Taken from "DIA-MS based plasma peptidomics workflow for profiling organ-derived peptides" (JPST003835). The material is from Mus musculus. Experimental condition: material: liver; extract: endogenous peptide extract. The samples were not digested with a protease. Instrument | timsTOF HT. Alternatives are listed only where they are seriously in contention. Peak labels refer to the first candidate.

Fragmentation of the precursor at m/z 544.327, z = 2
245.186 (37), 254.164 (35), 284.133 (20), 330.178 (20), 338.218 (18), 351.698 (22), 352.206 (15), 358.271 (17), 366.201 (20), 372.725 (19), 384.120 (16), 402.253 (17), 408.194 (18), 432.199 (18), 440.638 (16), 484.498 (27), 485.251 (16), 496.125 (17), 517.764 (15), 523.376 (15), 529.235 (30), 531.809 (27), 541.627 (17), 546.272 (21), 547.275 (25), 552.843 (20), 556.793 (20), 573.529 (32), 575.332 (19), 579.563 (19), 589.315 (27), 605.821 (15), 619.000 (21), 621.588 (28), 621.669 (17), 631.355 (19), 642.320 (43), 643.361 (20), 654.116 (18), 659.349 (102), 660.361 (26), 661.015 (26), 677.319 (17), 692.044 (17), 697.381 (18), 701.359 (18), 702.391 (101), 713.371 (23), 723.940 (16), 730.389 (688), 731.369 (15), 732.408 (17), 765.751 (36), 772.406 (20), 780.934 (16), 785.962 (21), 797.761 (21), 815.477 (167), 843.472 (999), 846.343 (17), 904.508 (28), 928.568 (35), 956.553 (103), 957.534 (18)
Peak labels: 245.19 y2 +IL | 358.27 y3 +L | 254.16 b2 +PR | 546.27 b4 +YE | 659.35 b5 +L | 330.18 b5++ | 730.39 b6 +A | 843.47 b7 +L | 956.55 b8 +I | 529.24 b4-NH3 | 642.32 b5-NH3 | 713.37 b6-NH3 | 631.36 a5 | 702.39 a6 | 815.48 a7
Putative peptide: PRYELALIL
Certainty: almost certain, 99%
Lower-ranked matches: -
Mods: none | Share of listed intensity explained: 71% | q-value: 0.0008 | Precursor neutral mass: 1086.639 Da